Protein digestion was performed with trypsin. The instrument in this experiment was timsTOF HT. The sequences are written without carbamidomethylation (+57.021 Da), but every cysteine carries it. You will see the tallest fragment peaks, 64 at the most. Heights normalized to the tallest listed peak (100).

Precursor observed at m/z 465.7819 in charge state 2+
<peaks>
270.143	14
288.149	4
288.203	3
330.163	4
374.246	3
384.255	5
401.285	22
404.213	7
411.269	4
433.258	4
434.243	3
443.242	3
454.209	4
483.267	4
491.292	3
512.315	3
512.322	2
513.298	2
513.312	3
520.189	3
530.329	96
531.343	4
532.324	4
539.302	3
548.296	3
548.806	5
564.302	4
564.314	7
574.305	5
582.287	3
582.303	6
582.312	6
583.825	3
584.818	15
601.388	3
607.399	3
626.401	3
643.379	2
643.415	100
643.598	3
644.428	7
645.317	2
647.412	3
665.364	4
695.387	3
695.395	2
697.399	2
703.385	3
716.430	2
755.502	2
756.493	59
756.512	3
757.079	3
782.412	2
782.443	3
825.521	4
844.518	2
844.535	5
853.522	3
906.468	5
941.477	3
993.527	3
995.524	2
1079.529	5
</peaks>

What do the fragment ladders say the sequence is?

Neutral precursor mass: 929.549 Da, from m/z 465.7819 at charge 2+.

The y ions, taken from the C-terminus, build up from water plus a proton (19.018):
y2 288.203: +269.185 = a gap that fits L/I + R (order open)
y3 401.285: +113.082 = L/I
y4 530.329: +129.044 = E
y5 643.415: +113.086 = L/I
y6 756.493: +113.078 = L/I
Difference between MH+ and the last y ion: 174.06 = a gap consistent with S + S

The steps fix (174.06 Da)LLEL(269.185 Da), where a mass stands for residues that they leave open. Each L may be isoleucine.

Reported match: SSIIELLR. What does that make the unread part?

174.06 Da is SS, whose residues add up to 174.064.
269.185 Da is LR, whose residues add up to 269.185.
The peptide's calculated mass is 929.555 Da.

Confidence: 99%
Annotated peaks: 270.14 b3-H2O, 288.20 y2, 384.26 y3-NH3, 401.29 y3, 512.32 y4-H2O, 513.30 y4-NH3, 530.33 y4, 643.42 y5, 756.49 y6, 825.52 y7-H2O